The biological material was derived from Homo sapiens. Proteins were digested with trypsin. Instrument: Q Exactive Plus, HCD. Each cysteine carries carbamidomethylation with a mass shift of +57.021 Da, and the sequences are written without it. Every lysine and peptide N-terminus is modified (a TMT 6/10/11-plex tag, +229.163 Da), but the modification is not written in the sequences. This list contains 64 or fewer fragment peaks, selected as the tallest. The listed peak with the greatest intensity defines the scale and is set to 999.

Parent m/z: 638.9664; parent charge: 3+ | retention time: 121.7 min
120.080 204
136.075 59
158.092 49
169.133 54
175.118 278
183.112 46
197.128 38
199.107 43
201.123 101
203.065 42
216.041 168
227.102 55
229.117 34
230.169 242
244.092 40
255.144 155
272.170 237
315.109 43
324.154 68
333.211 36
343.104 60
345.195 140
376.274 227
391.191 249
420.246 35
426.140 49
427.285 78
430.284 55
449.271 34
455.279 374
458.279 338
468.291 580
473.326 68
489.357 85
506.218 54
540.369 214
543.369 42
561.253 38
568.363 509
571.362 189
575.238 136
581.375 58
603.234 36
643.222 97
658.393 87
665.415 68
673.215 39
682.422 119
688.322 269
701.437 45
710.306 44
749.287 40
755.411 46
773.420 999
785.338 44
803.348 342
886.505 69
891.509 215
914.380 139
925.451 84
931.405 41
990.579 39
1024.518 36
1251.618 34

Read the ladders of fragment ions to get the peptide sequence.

A precursor at m/z 638.9664 with charge 3+ means a neutral mass of 1913.877 Da.

Here is the y series, read from the C-terminus and starting from water plus a proton (19.018):
y1 175.118: +156.100 = R
y3 391.191: +216.073 = a gap that may be D + T, or E + S (this step gives no order)
y4 506.218: +115.027 = D
y5 673.215: +166.997 = S(+79.97)
Subtracting the last y ion from MH+: 1241.67 = a stretch of undetermined residues

Beginning at a proton (1.007), read the b ions from the N-terminus:
b1 345.195: +344.188 = D with the terminal +229.16
b2 458.279: +113.084 = L/I
b3 571.362: +113.083 = L/I
b4 658.393: +87.031 = S
b5 773.420: +115.027 = D
b6 886.505: +113.085 = L/I

Given the precursor mass, the b ion at 886.505 and the y ion at 673.215 break bonds that are 356.17 apart: a stretch of undetermined residues

These steps get as far as DLLSDL[356.17]S(ph)D[216.073]R, leaving the gaps open. L stands for leucine or isoleucine, which have the same mass.

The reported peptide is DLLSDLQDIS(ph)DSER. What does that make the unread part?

QDI accounts for the 356.17 gap (calc. 356.170).
SE accounts for the 216.073 gap (calc. 216.075).
Whole peptide: calculated 1913.882 Da, measured 1913.877.

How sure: confident
What each peak is: b(5) = 773.420; y(7)-98 = 803.348; b(2) = 458.279; y(1) = 175.118; y(6)-98 = 688.322; y(3) = 391.191; whole tag = 230.169; b(3) = 571.362; b(1) = 345.195; y(5)-98 = 575.238; int LS = 201.123; b(4) = 658.393; b(6) = 886.505; a(2) = 430.284; y(4) = 506.218; y(1)-17 = 158.092; b(5)-18 = 755.411; int LS-18 = 183.112; int SD = 203.065; a(3) = 543.369; y(8)-98 = 931.405; int QD = 244.092; y(5) = 673.215; int DL = 229.117